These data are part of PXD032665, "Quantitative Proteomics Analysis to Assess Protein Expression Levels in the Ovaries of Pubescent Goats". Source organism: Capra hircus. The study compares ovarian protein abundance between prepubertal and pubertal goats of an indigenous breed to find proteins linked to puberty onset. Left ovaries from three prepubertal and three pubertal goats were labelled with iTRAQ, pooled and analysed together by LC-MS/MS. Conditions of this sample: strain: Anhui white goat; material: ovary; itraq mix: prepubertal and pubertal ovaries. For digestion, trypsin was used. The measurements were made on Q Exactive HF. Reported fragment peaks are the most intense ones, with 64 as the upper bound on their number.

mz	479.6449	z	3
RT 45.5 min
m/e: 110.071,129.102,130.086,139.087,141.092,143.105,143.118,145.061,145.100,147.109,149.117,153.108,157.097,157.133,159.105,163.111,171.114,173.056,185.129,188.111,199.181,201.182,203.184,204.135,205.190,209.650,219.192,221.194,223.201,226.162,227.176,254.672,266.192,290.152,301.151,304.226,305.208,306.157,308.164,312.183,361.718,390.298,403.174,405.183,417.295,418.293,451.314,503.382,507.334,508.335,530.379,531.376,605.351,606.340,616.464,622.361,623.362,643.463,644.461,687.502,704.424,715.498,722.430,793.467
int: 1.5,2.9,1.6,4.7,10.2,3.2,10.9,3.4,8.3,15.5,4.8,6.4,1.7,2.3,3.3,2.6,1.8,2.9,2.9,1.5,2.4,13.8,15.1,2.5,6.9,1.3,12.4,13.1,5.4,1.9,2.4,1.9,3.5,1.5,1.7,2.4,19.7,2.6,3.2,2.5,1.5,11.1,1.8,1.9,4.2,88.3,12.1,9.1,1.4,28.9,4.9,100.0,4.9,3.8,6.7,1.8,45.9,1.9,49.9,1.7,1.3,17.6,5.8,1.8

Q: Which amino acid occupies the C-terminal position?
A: Lysine, i.e. K.

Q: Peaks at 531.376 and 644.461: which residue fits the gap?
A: The interval measures 113.085 and matches leucine or isoleucine (L/I), residue mass 113.084.

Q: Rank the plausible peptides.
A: (itraq8)-ILLAVN(deam)GK(itraq8)
P(correct): 99%

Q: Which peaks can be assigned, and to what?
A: 145.061 int. N(deam)G-CO, 173.056 int. N(deam)G, 199.181 int. LL-CO, 226.162 y1++, 227.176 int. LL, 254.672 y2++, 305.208 intact tag, 312.183 y3++, 361.718 y4++, 390.298 a1+, 418.293 b1+, 451.314 y1+, 503.382 a2+, 508.335 y2+, 531.376 b2+, 605.351 y3-H2O+, 606.340 y3-NH3+, 616.464 a3+, 623.362 y3+, 644.461 b3+, 687.502 a4+, 704.424 y4-H2O+, 715.498 b4+, 722.430 y4+, 793.467 y5+

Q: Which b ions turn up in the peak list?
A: b1, b2, b3 and b4.

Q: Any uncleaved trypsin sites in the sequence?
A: None.

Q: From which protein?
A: Membrane-associated progesterone receptor component 1 (PGRMC2, A0A452FP89), residues 143 to 150; number of other genes with the same peptide: 1.